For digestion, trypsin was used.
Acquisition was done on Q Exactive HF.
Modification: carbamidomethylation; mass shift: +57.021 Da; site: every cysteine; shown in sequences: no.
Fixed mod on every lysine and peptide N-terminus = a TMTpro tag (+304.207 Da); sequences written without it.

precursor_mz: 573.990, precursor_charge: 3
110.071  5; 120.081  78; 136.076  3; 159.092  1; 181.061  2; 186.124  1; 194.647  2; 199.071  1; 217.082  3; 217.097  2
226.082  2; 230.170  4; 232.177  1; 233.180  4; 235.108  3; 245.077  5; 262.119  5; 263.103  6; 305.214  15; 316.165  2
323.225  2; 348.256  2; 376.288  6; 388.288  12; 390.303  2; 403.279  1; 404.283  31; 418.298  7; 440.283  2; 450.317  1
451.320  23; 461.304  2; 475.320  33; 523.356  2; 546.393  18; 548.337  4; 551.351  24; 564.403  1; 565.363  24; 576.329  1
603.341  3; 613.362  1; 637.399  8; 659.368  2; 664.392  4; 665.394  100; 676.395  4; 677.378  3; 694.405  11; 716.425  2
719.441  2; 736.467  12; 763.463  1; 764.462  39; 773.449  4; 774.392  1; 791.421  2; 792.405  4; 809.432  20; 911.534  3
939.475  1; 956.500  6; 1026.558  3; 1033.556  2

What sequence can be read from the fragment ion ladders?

A precursor at m/z 573.990 with charge 3+ means a neutral mass of 1718.948 Da.

From the C-terminus, the y series, with water plus one proton (19.018) as its origin:
y1 451.320: +432.302 = K(+304.21)
y2 565.363: +114.043 = N
y3 694.405: +129.042 = E
y4 809.432: +115.027 = D
y5 956.500: +147.068 = F
Step from the last y ion to MH+: 763.46 = an unread stretch

Take a proton (1.007) as the start and read the b series from the N-terminus:
b1 404.283: +403.276 = V with the terminal +304.21
b2 551.351: +147.068 = F
b3 665.394: +114.043 = N
b4 764.462: +99.068 = V
b5 911.534: +147.072 = F
b6 1026.558: +115.024 = D
How far from the last b ion to MH+ minus water? 675.39 = an unread stretch

The sequence assigned to this spectrum is VFNVFDENK, and its computed mass is 1718.949 Da.

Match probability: 99%
Peak identities: 451.32 y1 | 565.36 y2 | 694.41 y3 | 809.43 y4 | 956.50 y5 | 404.28 b1 | 551.35 b2 | 665.39 b3 | 764.46 b4 | 911.53 b5 | 1026.56 b6 | 548.34 y2-NH3 | 676.40 y3-H2O | 677.38 y3-NH3 | 791.42 y4-H2O | 792.41 y4-NH3 | 939.48 y5-NH3 | 376.29 a1 | 523.36 a2 | 637.40 a3 | 736.47 a4 | 217.08 internal-DE-CO | 235.11 internal-FD-CO | 245.08 internal-DE | 262.12 internal-FN | 263.10 internal-FD | 120.08 immonium F | 305.21 tag ion